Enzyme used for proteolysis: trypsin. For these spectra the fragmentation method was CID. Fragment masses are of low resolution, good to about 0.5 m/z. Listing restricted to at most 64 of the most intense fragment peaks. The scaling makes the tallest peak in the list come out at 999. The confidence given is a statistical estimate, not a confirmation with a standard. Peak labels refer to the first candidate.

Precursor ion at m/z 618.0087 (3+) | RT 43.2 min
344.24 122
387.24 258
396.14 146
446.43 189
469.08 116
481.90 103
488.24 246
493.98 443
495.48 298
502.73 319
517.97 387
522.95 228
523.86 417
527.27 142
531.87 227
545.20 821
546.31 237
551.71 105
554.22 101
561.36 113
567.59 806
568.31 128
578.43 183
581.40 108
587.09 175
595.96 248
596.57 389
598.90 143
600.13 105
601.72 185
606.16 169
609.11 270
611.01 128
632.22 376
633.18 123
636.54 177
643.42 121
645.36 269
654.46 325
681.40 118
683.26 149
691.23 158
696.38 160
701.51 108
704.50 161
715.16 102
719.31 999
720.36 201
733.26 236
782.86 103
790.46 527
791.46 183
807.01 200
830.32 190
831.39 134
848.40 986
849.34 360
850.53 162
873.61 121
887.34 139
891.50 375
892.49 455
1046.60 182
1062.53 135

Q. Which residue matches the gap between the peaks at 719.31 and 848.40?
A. The gap amounts to 129.09; the matching residue is glutamate (E) at residue mass 129.04.

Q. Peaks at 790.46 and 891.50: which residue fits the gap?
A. The spacing of 101.04 matches threonine (T), whose residue mass is 101.05.

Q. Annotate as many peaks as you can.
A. {"y3": 387.24, "y4": 488.24, "y5": 545.20, "y6": 632.22, "y7": 719.31, "y8": 848.40, "y10": 1062.53, "y10^2": 531.87, "y11^2": 581.40, "b7": 790.46, "b8": 891.50, "b8^2": 446.43, "b9^2": 502.73, "b10^2": 567.59, "b11^2": 611.01, "b12^2": 654.46, "b15^2": 807.01, "y5-18": 527.27, "b9-18^2": 493.98, "y5 M+1": 546.31, "y6 M+1": 633.18, "y7 M+1": 720.36, "b7 M+1": 791.46, "y8 M+1": 849.34}

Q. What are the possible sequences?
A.
  SQK(+6.02)EVLVTIESSGTFSK(+6.02) | almost certain, 99%